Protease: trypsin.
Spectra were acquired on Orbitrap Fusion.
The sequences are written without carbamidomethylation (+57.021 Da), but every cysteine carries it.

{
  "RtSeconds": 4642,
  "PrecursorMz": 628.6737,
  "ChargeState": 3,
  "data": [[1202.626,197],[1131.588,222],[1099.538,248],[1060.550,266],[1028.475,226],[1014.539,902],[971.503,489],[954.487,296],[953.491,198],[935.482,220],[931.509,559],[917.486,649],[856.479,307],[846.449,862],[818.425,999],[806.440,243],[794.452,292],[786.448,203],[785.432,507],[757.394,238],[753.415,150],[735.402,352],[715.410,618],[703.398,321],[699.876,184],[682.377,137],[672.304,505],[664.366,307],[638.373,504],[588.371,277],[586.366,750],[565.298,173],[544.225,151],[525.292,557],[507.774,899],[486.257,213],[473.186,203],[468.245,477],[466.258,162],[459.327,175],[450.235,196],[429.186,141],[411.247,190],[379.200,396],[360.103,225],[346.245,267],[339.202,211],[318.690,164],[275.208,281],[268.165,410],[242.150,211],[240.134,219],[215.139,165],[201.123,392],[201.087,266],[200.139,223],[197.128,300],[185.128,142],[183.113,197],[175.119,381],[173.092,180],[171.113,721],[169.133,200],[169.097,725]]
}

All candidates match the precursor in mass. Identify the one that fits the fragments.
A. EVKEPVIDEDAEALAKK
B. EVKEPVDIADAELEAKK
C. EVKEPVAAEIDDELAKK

Result: C, EVKEPVAAEIDDELAKK.

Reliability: fairly confident, 90%
Peak assignments: y2 +KK at 275.208, y3 +A at 346.245, y4 +L at 459.327, y5 +E at 588.371, y6 +D at 703.398, y7 +D at 818.425, y8 +I at 931.509, y8++ at 466.258, y9 +E at 1060.550, y10 +A at 1131.588, y11 +A at 1202.626, y13++ +PV at 699.876, b4 at 486.257, b6 +PV at 682.377, b7 +A at 753.415, b9 +AE at 953.491, b3-H2O at 339.202, b4-H2O at 468.245, b5-H2O at 565.298, b6-H2O at 664.366, b7-H2O at 735.402, b8-H2O at 806.440, b9-H2O at 935.482, a2 at 201.123, internal VAA at 242.150, internal PVA at 268.165, internal DDE at 360.103, internal EIDD at 473.186
Probable co-eluting peptide: ASDRQNLQDAFLNHVR (3+), giving y1 at 175.119, y3 at 411.247, y4 at 525.292, y5 at 638.373, b6 at 672.304, y7 at 856.479, y8 at 971.503, b9 at 1028.475